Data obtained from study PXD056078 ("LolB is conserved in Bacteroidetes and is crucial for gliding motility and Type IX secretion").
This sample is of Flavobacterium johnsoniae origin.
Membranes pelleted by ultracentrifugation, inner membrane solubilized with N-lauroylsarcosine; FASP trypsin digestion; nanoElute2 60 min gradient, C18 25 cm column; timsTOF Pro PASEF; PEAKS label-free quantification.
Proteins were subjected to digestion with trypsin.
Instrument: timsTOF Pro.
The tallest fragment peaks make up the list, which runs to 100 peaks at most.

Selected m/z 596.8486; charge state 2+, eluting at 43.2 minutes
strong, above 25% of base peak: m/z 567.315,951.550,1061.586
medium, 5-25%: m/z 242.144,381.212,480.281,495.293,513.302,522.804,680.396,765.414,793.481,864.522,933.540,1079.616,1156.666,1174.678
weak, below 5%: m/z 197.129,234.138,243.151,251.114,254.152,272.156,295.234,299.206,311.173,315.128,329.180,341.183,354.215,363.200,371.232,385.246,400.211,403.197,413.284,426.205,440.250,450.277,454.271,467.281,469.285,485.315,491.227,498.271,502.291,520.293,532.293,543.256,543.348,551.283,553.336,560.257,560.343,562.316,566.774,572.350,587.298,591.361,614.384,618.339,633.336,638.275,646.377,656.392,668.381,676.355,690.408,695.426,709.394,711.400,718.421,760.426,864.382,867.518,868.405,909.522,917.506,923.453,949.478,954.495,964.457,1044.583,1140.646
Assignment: IQSALISVFSK
Confidence in the match: 0.99
Modifications: none
Theoretical neutral mass: 1191.6863 Da
Mass error: -3.1 ppm
Cleavages seen: 8 of 10
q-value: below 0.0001
Protein match: Bifunctional purine biosynthesis protein PurH (purH, A0A1M5GMY3)
Neutral mass: 1191.683 Da
Peak assignments:
* 381.212 = y3
* 480.281 = y4
* 567.315 = y5
* 680.396 = y6
* 793.481 = y7
* 864.522 = y8
* 951.550 = y9
* 1079.616 = y10
* 329.180 = b3
* 513.302 = b5
* 363.200 = y3-H2O
* 933.540 = y9-H2O
* 1061.586 = y10-H2O
* 311.173 = b3-H2O
* 495.293 = b5-H2O
* 385.246 = int SALI